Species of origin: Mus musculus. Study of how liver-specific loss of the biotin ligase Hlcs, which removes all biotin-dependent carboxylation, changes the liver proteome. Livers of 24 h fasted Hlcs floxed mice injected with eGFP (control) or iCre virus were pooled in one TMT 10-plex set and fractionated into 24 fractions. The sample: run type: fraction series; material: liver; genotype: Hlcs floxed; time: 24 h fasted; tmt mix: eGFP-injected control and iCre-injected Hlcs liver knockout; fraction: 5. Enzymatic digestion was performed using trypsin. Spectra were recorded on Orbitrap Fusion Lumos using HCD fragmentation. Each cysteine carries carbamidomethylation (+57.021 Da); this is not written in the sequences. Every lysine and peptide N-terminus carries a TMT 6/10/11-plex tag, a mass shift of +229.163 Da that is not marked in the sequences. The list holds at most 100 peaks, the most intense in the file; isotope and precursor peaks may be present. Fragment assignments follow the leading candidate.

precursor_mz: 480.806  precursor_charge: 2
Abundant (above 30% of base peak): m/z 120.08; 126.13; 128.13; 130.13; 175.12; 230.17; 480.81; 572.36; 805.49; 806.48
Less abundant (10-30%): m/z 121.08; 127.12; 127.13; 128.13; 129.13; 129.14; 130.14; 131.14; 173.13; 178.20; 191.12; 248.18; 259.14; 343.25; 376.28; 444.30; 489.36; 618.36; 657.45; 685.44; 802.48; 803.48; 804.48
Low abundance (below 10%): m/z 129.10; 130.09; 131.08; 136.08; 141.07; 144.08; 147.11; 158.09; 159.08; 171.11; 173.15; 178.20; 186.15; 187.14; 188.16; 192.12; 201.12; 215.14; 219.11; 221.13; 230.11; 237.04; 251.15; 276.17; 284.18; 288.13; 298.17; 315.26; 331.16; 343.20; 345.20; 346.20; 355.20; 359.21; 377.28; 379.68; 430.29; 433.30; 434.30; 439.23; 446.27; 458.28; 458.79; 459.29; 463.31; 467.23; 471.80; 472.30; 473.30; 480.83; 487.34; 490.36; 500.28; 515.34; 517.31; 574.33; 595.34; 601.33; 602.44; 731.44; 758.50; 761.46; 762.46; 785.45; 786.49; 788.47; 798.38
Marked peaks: y(1) +R = 175.12, y(2) +T = 276.17, y(4) +GL = 446.27, y(5) +A = 517.31, y(6) +T = 618.36, b(1) +L = 343.25, b(2) +T = 444.30, b(3) +A = 515.34, b(4) +G = 572.36, b(5) +L = 685.44, b(6) +T = 786.49, y(1)-NH3 = 158.09, y(2)-NH3 = 259.14, y(5)-NH3 = 500.28, y(6)-NH3 = 601.33, a(1) = 315.26, a(3) = 487.34, a(5) = 657.45, a(6) = 758.50, p-H2O(2+) = 471.80, p-NH3(2+) = 472.30, p(2+) = 480.81, int(TAG) = 230.11, int(TAGL) = 343.20, intact tag = 230.17, reporter = 126.13, reporter = 127.12, reporter = 127.13, reporter = 128.13, reporter = 128.13, reporter = 129.13, reporter = 129.14, reporter = 130.13, reporter = 130.14, reporter = 131.14
Peptide candidates:
- LTAGLTR: 99%
Chemical formula: C39[13C]4H78N11[15N]O12 | Calculated mass: 959.5967 Da | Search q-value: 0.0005 | Protein: Fibronectin (Fn1, P11276) | Position in protein: 1028-1034 | Residues the ladder does not order: none